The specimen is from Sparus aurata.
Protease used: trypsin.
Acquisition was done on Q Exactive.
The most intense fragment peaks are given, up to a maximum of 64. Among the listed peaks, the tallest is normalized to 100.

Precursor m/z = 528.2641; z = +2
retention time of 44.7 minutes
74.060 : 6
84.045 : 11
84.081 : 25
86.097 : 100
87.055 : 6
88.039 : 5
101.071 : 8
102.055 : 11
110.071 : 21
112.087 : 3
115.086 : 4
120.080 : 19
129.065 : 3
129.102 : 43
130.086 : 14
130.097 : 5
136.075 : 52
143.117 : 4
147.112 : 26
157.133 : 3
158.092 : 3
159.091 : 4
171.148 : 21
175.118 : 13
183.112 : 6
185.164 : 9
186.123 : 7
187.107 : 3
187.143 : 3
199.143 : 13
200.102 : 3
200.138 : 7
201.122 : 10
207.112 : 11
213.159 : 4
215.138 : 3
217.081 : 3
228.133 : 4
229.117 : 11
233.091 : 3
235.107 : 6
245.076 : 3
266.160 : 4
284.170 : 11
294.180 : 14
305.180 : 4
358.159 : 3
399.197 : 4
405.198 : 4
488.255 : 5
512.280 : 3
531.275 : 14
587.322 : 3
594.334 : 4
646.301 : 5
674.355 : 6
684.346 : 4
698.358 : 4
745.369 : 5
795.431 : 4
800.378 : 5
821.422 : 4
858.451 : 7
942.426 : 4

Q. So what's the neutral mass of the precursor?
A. 1054.514 Da, from (m/z − 1.00728) × 2.

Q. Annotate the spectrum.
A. 147.11 [y1], 284.17 [y2], 399.20 [y3], 512.28 [y4], 698.36 [y5], 942.43 [y7], 229.12 [b2], 358.16 [b3], 129.10 [y1-H2O], 130.09 [y1-NH3], 266.16 [y2-H2O], 405.20 [y6-H2O++], 201.12 [a2], 84.05 [imm. E-H2O], 84.08 [imm. K-NH3], 86.10 [imm. L/I], 88.04 [imm. D], 102.06 [imm. E], 110.07 [imm. H], 159.09 [imm. W]

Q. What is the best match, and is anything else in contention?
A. LDEWLDHK
Certainty: almost certain

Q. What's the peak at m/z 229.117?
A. The ion b2 gives the peak at m/z 229.117; it corresponds to the first 2 residues (LD), charge 1+.

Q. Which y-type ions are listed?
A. y1, y2, y3, y4, y5 and y7.

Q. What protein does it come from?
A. B30.2/SPRY domain-containing protein (LOC115570588, A0A671Y6K9), residues 359 to 366 (other genes whose proteins hold it: 2).

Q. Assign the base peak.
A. What appears at m/z 86.097 is imm. L/I, namely the immonium ion of leucine or isoleucine.